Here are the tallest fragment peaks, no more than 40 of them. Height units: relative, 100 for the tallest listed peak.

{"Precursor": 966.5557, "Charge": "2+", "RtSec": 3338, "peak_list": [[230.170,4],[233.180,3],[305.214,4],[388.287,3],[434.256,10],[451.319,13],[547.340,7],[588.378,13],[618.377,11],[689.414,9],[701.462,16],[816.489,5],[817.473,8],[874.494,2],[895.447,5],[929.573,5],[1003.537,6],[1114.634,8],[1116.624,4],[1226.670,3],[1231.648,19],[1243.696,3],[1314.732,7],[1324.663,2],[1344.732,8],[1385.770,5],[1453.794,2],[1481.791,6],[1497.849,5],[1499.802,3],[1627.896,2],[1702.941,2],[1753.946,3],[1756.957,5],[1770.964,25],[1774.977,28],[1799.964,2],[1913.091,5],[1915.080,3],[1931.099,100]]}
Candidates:
1. [TMTpro]-ELAAQGELDLHK[TMTpro] (prob. 0.99)
Formula: C73[13C]14H144N18[15N]4O26
Cleavages seen: 11 of 11
Observed mass: 1931.097 Da
Peak annotations: 451.319: y1 +K[TMTpro] | 588.378: y2 +H | 701.462: y3 +L | 816.489: y4 +D | 929.573: y5 +L | 1243.696: y8 +QGE | 1314.732: y9 +A | 1385.770: y10 +A | 434.256: b1 +[TMTpro]-E | 547.340: b2 +L | 618.377: b3 +A | 689.414: b4 +A | 817.473: b5 +Q | 874.494: b6 +G | 1003.537: b7 +E | 1116.624: b8 +L | 1231.648: b9 +D | 1344.732: b10 +L | 1481.791: b11 +H | 1226.670: y8-NH3 | 1453.794: a11 | 305.214: tag ion

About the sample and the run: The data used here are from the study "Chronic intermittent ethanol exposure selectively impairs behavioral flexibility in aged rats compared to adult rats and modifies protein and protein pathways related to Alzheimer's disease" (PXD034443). Origin (species): Rattus norvegicus. The sample: material: hippocampus; time: aged (70 weeks old at start); tmt mix: ethanol gavage and water gavage rats; fraction: 20. Protease: trypsin. The peptides were measured on Q Exactive HF.